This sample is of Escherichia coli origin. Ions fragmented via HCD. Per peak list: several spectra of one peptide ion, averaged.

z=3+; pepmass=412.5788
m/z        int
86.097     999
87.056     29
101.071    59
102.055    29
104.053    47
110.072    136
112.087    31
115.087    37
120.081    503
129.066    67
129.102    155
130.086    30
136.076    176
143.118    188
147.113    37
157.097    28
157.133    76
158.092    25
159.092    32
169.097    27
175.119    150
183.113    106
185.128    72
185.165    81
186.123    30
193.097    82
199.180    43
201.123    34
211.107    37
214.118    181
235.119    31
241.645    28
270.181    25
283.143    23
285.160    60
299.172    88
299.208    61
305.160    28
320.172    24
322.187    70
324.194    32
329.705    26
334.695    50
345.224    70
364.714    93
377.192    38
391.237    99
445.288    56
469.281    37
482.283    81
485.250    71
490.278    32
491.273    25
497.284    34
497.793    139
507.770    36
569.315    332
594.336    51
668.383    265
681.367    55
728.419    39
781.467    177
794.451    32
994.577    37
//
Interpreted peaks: 175.119 [y1 +R]; 345.224 [y3 +GL]; 482.283 [y4 +H]; 241.645 [y4 2+]; 569.315 [y5 +S]; 285.160 [y5 2+]; 668.383 [y6 +V]; 334.695 [y6 2+]; 781.467 [y7 +L]; 391.237 [y7 2+]; 469.281 [y9 2+ +GV]; 994.577 [y10 +G]; 497.793 [y10 2+]; 129.066 [b2 +AG]; 299.172 [b4 +LG]; 158.092 [y1-NH3]; 101.071 [a2]; 129.102 [int. GV-CO]; 157.097 [int. GV]; 214.118 [int. GGV]; 270.181 [int. GVL]; 86.097 [imm(L/I)]; 110.072 [imm(H)]; 112.087 [imm(R-NH3)]
First choice: AGLGGVLVSHGLR
Conf.: 0.99
Calculated mass: 1234.7146 Da
Bonds covered: 9 of 12
Protein match: Prophage integrase IntA (intA, P32053)